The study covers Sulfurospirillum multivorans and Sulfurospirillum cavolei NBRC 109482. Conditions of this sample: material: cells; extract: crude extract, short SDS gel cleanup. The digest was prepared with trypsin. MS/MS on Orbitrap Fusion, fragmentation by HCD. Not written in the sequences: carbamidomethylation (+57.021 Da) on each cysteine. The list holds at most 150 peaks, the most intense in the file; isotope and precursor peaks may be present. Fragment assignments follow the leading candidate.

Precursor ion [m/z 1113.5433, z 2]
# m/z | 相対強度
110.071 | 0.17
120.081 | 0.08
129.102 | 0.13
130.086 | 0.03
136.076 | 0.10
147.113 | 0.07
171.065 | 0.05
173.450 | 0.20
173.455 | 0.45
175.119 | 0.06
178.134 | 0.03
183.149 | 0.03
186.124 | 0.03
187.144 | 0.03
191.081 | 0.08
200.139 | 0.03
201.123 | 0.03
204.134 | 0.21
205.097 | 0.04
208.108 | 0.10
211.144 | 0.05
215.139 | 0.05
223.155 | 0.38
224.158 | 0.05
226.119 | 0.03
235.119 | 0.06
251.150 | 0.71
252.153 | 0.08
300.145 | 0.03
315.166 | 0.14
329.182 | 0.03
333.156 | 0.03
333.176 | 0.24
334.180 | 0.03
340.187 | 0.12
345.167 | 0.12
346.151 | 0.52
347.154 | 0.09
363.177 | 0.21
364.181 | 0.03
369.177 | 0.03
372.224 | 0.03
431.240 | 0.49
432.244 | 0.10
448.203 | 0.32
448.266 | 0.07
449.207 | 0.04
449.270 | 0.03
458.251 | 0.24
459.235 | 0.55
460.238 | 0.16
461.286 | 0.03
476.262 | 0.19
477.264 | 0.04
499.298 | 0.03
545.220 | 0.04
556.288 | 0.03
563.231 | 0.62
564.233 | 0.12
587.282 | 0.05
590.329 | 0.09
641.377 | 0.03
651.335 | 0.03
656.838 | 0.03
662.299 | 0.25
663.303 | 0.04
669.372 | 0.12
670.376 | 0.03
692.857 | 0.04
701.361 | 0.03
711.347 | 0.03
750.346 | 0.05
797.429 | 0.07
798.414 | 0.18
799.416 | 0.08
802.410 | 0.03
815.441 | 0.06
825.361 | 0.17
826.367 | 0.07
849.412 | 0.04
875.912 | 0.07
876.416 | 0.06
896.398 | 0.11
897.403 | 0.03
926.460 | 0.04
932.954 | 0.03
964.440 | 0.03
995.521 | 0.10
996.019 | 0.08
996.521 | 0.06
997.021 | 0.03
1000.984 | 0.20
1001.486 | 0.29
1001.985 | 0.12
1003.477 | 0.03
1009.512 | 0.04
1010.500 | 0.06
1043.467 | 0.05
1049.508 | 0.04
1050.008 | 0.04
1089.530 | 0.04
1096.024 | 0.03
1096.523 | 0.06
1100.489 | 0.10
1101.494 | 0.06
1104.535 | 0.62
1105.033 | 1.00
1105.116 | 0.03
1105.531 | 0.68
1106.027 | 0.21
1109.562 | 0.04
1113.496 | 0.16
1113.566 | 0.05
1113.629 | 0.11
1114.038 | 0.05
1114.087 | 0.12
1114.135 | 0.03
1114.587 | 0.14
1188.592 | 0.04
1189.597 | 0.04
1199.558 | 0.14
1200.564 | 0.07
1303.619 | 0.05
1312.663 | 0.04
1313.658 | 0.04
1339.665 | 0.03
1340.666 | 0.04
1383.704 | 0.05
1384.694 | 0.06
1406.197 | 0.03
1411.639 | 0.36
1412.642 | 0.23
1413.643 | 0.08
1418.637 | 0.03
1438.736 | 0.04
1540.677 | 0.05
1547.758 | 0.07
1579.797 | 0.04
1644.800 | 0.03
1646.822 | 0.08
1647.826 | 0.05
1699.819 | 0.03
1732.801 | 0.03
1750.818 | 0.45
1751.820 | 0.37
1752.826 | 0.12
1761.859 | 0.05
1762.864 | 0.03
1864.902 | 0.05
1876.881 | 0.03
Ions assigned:
- 110.071: H immonium
- 120.081: F immonium
- 129.102: y1-H2O+
- 130.086: y1-NH3+
- 136.076: Y immonium
- 147.113: y1+
- 183.149: LP-CO internal
- 186.124: y2-H2O+
- 204.134: y2+
- 205.097: GF internal
- 208.108: b2-H2O+
- 211.144: LP internal
- 223.155: HL-CO internal
- 224.158: HL-CO internal M+1
- 226.119: b2+
- 235.119: PH internal
- 251.150: HL internal
- 252.153: HL internal M+1
- 315.166: y3-H2O+
- 333.176: y3+
- 334.180: y3+ M+1
- 340.187: PLE internal
- 345.167: b3-H2O+
- 346.151: b3-NH3+
- 347.154: b3-NH3+ M+1
- 363.177: b3+
- 364.181: b3+ M+1
- 369.177: PDVG internal
- 448.203: y4+
- 448.266: a4+
- 449.207: y4+ M+1
- 449.270: a4+ M+1
- 458.251: b4-H2O+
- 459.235: b4-NH3+
- 460.238: b4-NH3+ M+1
- 461.286: HLPL internal
- 476.262: b4+
- 477.264: b4+ M+1
- 545.220: y5-H2O+
- 556.288: b5-NH3+
- 563.231: y5+
- 564.233: y5+ M+1
- 587.282: PDVGFA internal
- 651.335: PLEPDV internal
- 656.838: b12-H2O++
- 662.299: y6+
- 663.303: y6+ M+1
- 669.372: b6-NH3+
- 670.376: b6-NH3+ M+1
- 701.361: b13++
- 797.429: b7-H2O+
- 798.414: b7-NH3+
- 799.416: b7-NH3+ M+1
- 815.441: b7+
- 825.361: y7+
- 826.367: y7+ M+1
- 875.912: y16++
- 876.416: y16++ M+1
- 896.398: y8+
- 897.403: y8+ M+1
- 1000.984: y18++
- 1001.486: y18++ M+1
- 1001.985: y18++ M+2
- 1009.512: b9-H2O+
- 1010.500: b9-NH3+
- 1043.467: y9+
- 1049.508: y19++
- 1050.008: y19++ M+1
- 1100.489: y10+
- 1101.494: y10+ M+1
- 1104.535: parent-H2O++
- 1105.033: parent-NH3++
- 1105.531: parent-NH3++ M+1
- 1106.027: parent-NH3++ M+2
- 1109.562: b10-NH3+
- 1199.558: y11+
- 1200.564: y11+ M+1
- 1312.663: b12-H2O+
- 1313.658: b12-H2O+ M+1
- 1383.704: b13-H2O+
- 1384.694: b13-NH3+
- 1411.639: y13+
- 1412.642: y13+ M+1
- 1413.643: y13+ M+2
- 1540.677: y14+
- 1547.758: b14-NH3+
- 1646.822: b15-NH3+
- 1647.826: b15-NH3+ M+1
- 1732.801: y16-H2O+
- 1750.818: y16+
- 1751.820: y16+ M+1
- 1752.826: y16+ M+2
- 1761.859: b16-NH3+
- 1762.864: b16-NH3+ M+1
- 1876.881: b17-NH3+
Candidates:
  QPHLPLEPDVGFAYVN[+0.9840]DEGK	0.99
Modifications: deamidation on N16 | Elemental formula: C101H148N24O33 | Precursor error: +3.6 ppm | Matched intensity: 79% | Backbone bonds with an ion: 17 of 19 | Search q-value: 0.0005 | Observed mass: 2225.072 Da | Order taken from the database: P5-L6, P8-D9